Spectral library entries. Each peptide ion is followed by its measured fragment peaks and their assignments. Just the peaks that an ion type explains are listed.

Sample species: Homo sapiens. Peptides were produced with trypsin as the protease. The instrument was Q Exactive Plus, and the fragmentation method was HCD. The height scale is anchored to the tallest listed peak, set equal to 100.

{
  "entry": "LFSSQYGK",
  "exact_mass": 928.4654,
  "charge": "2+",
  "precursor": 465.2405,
  "masses": [101.070, 120.081, 129.102, 130.085, 136.075, 147.112, 175.072, 186.123, 204.134, 216.097, 233.165, 261.159, 285.121, 303.129, 367.197, 478.231, 495.258, 582.287, 651.307, 652.295, 669.320, 798.379, 816.388],
  "heights": [3.6, 61.9, 21.1, 4.9, 7.8, 7.2, 3.7, 3.4, 10.0, 5.1, 67.5, 13.0, 4.2, 8.1, 28.1, 7.6, 5.9, 15.2, 5.0, 3.5, 100.0, 9.6, 40.5],
  "label": ["Q immonium", "F immonium", "y1-H2O", "y1-NH3", "Y immonium", "y1", "int. SS", "y2-H2O", "y2", "int. SQ", "a2", "b2", "int. SSQ-H2O", "int. SSQ", "y3", "y4-NH3", "y4", "y5", "y6-H2O", "y6-NH3", "y6", "y7-H2O", "y7"]
}
Confidence: 0.99

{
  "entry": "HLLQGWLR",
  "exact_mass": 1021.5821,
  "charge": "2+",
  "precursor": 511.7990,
  "masses": [110.071, 175.118, 223.155, 251.150, 271.177, 288.202, 346.221, 364.234, 502.795, 531.304, 642.342, 659.363, 735.393, 772.446, 885.532],
  "heights": [23.1, 10.0, 40.8, 38.8, 1.7, 1.6, 8.4, 2.2, 4.5, 9.6, 2.3, 19.8, 2.9, 100.0, 50.5],
  "label": ["H immonium", "y1", "a2", "b2", "y2-NH3", "y2", "b3-H2O", "b3", "precursor-H2O 2+", "y4", "y5-NH3", "y5", "b6", "y6", "y7"]
}
Confidence: 0.99